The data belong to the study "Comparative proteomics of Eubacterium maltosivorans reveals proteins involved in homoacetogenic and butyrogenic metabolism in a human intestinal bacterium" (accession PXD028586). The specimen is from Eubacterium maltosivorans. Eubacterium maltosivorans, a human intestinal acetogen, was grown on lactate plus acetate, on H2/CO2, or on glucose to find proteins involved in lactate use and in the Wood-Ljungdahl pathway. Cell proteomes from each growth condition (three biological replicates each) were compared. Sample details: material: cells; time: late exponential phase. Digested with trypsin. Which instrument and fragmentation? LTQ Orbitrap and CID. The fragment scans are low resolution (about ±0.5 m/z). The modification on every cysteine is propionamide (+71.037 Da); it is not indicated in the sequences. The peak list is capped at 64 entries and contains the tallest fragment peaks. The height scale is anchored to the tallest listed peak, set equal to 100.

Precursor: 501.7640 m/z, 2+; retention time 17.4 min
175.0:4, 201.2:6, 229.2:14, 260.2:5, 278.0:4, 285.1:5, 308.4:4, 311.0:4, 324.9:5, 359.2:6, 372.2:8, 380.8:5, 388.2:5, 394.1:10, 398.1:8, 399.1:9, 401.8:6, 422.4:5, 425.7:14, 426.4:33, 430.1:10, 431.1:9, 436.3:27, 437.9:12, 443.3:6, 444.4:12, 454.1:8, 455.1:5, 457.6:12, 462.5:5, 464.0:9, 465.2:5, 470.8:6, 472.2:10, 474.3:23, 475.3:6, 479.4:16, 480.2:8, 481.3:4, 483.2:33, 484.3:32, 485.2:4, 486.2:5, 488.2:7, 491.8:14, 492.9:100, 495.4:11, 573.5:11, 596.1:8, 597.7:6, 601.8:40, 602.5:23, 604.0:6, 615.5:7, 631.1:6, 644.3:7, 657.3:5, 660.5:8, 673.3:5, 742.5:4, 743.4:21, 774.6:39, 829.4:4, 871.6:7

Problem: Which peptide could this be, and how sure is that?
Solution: VENSVDAIR, confident, 99%

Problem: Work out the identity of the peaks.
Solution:
mz,ion
175.0,y1
201.2,a2
229.2,b2
359.2,y3
430.1,b4
474.3,y4
475.3,y4 isotope
492.9,p-H2O 2+
573.5,y5
644.3,b6
660.5,y6
774.6,y7

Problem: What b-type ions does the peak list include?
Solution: b2, b4 and b6.

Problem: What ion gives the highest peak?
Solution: Ion p-H2O 2+ is the peak at m/z 492.9: the whole peptide after loss of water.

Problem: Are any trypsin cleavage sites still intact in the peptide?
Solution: None present.

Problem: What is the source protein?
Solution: Acetylglutamate kinase (argB, A0A4P9C716), residues 252 to 260.